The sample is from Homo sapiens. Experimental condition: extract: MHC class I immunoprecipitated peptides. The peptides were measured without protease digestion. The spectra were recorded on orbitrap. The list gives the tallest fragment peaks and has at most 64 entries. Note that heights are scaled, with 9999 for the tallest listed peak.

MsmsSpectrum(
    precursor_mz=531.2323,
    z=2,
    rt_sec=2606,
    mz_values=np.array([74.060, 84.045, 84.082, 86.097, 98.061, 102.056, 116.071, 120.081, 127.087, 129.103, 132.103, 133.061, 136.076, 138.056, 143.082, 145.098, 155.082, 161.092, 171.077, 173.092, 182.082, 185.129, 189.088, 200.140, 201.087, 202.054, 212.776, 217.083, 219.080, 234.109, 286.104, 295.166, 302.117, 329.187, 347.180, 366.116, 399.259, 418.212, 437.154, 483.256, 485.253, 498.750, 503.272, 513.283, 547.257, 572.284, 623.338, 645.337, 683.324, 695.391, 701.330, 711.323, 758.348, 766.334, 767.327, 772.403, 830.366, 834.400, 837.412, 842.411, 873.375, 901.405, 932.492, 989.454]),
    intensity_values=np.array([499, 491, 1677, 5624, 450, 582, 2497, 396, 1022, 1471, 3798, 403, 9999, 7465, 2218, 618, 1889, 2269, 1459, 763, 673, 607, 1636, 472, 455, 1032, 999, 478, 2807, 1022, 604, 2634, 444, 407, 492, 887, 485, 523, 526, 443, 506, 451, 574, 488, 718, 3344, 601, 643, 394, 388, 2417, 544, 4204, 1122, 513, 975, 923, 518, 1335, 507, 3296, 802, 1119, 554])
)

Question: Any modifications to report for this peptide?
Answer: The answer is no.

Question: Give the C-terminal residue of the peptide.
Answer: Y, that is, tyrosine.

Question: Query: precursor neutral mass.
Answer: 1060.450 Da, obtained as 2 × (m/z − 1.00728).

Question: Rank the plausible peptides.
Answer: STDGESRFY
Reliability: near certain

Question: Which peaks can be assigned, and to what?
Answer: y1 +Y 182.082 | y3 +RF 485.253 | y4 +S 572.284 | y5 +E 701.330 | y6 +G 758.348 | y7 +D 873.375 | b2 +ST 189.088 | y5-H2O 683.324 | b2-H2O 171.077 | b3-H2O 286.104 | a2 161.092 | imm. T 74.060 | imm. E-H2O 84.045 | imm. E 102.056 | imm. F 120.081 | imm. Y 136.076

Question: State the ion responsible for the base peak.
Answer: The m/z 136.076 peak is imm. Y, meaning the immonium ion of tyrosine.

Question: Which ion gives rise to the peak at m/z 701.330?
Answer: The ion y5 accounts for m/z 701.330: the last 5 residues (ESRFY), charge 1+.

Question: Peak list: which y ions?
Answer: y1, y3, y4, y5, y6 and y7.

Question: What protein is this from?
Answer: Vang-like protein 1 (VANGL1, Q8TAA9), residues 257 to 265.